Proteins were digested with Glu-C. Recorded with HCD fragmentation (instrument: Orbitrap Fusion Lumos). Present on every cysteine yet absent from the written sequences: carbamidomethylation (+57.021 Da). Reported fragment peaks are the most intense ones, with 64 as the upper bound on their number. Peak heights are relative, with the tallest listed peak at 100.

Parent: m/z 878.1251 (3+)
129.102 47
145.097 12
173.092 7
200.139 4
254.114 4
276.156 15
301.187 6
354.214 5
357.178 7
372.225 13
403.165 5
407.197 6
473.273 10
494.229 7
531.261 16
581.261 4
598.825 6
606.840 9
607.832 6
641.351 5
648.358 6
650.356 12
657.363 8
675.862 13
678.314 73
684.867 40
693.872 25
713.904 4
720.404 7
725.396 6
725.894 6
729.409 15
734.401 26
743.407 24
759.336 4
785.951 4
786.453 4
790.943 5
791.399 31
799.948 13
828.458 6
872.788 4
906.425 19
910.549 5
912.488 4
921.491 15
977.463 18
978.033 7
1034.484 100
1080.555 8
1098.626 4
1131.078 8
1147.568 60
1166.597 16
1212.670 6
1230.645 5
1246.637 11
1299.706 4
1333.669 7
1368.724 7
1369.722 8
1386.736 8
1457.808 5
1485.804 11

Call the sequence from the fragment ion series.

Precursor at m/z 878.1251 and 3+, hence neutral mass 2631.353 Da.

y ions, from the C-terminus, starting at water plus a proton (19.018):
y2 276.156: +257.138 = possibly E + K, or R + T
y3 407.197: +131.041 = M
y4 494.229: +87.032 = S
y5 581.261: +87.032 = S
y6 678.314: +97.053 = P
y7 791.399: +113.085 = L/I
y8 906.425: +115.026 = D
y9 977.463: +71.038 = A
y10 1034.484: +57.021 = G
y11 1147.568: +113.084 = L/I
y12 1246.637: +99.069 = V
y13 1333.669: +87.032 = S
Subtract the last y ion from the whole peptide (MH+): 1298.69 = an unassigned stretch

Take a proton (1.007) as the start and read the b series from the N-terminus:
b2 173.092: +172.085 = possibly A + T
b3 301.187: +128.095 = K
b4 372.225: +71.038 = A
b5 473.273: +101.048 = T
b? 910.549: +437.276 = an unassigned stretch
b? 1098.626: +188.077 = possibly G + M, or S + T
b? 1212.670: +114.044 = N
b? 1299.706: +87.036 = S
b? 1386.736: +87.030 = S
b? 1485.804: +99.068 = V

What the steps support is (172.085 Da)KAT(437.276 Da)(188.077 Da)NSSVLGADLPSSM(257.138 Da); they leave the rest open. L = Leu or Ile.

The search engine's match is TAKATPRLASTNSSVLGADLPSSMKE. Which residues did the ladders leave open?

Gap 172.085 -> TA (172.085)
Gap 437.276 -> PRLA (437.275)
Gap 188.077 -> ST (188.080)
Gap 257.138 -> KE (257.138)
Calculated mass 2631.354 Da; observed 2631.353 Da.

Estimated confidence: very strong, 99%
Fragment annotation: 276.156 y_2; 407.197 y_3; 494.229 y_4; 581.261 y_5; 678.314 y_6; 791.399 y_7; 906.425 y_8; 977.463 y_9; 1034.484 y_10; 1147.568 y_11; 1246.637 y_12; 1333.669 y_13; 1080.555 y_21^2+; 1131.078 y_22^2+; 1166.597 y_23^2+; 1230.645 y_24^2+; 173.092 b_2; 301.187 b_3; 372.225 b_4; 473.273 b_5; 910.549 b_9; 1098.626 b_11; 1212.670 b_12; 606.840 b_12^2+; 1299.706 b_13; 650.356 b_13^2+; 1386.736 b_14; 693.872 b_14^2+; 1485.804 b_15; 743.407 b_15^2+; 799.948 b_16^2+; 828.458 b_17^2+; 921.491 b_19^2+; 978.033 b_20^2+; 354.214 b_4-18; 641.351 b_13-18^2+; 1368.724 b_14-18; 1369.722 b_14-17; 684.867 b_14-18^2+; 734.401 b_15-18^2+; 790.943 b_16-18^2+; 912.488 b_19-18^2+; 145.097 a_2; 1457.808 a_15; 200.139 int. AK; 357.178 int. LGAD; 403.165 int. PSSM; 531.261 int. PSSMK